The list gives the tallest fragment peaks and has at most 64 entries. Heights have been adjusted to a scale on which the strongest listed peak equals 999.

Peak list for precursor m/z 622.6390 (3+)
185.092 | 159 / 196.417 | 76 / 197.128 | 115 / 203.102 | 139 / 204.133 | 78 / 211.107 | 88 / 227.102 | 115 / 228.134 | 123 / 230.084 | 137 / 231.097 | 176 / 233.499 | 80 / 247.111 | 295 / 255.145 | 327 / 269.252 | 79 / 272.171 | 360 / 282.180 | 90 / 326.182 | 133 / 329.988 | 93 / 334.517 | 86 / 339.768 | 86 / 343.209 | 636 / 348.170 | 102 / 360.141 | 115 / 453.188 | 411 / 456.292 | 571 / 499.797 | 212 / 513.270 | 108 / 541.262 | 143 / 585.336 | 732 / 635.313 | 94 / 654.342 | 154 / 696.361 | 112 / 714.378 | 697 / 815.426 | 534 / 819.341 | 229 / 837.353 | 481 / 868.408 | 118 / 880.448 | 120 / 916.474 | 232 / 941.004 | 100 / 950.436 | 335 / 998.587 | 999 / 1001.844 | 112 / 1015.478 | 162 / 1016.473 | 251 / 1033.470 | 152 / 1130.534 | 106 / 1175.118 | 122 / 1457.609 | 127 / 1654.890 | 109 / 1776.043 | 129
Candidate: WEHPESALTTEEIAPR (very strong)
Modified residues: none; Chemical formula: C82H124N22O28; Calculated mass: 1864.8955 Da; Explained intensity: 59%; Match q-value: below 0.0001; Protein match: Helicase HerA central domain-containing protein (CT1094, Q8KDF6); Protein's organism: Chlorobaculum tepidum; Order not shown by the fragments: W1-H3, P4-A7, P15-R16
Ion assignments: 585.336 -> y5; 714.378 -> y6; 343.209 -> y3; 456.292 -> y4; 815.426 -> y7; 837.353 -> b7; 453.188 -> b3; 272.171 -> y2; 950.436 -> b8; 255.145 -> y2-NH3; 916.474 -> y8; 819.341 -> b7-H2O; 231.097 -> internal TE; 185.092 -> internal TT-H2O; 1033.470 -> b9-H2O; 203.102 -> internal TT; 326.182 -> y3-NH3; 360.141 -> internal TEE; 227.102 -> internal PE; 696.361 -> y6-H2O; 282.180 -> internal IAP

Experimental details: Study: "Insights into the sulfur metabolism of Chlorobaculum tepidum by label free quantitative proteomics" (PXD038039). The sample material stems from Chlorobaculum tepidum TLS. Cleaved with trypsin. Fragmentation was carried out by HCD.